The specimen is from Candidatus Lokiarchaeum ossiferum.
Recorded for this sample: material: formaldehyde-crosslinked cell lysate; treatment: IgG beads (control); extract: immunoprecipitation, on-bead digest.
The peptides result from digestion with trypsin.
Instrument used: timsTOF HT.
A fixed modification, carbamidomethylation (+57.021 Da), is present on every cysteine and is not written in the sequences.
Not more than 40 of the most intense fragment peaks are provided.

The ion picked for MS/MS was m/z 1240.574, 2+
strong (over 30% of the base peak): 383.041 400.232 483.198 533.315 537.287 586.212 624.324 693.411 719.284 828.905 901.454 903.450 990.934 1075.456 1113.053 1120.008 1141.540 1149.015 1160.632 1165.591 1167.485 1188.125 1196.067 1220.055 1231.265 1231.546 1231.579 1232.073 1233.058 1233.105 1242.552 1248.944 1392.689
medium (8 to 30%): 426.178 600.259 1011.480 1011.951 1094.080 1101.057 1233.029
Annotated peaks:
400.232 → y3
537.287 → y4
624.324 → y5
719.284 → b7
1075.456 → b10
1231.579 → precursor-H2O++
1232.073 → precursor-NH3++
ID: IACDAMGINEDIYNYLSHPQR - 90%
Theoretical neutral mass: 2479.1260 Da
Cleavages seen: 5 of 20
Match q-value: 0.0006
Source protein: Glutamate dehydrogenase (NEF87_004432, A0ABY6HZ48)
Precursor neutral mass: 2479.133 Da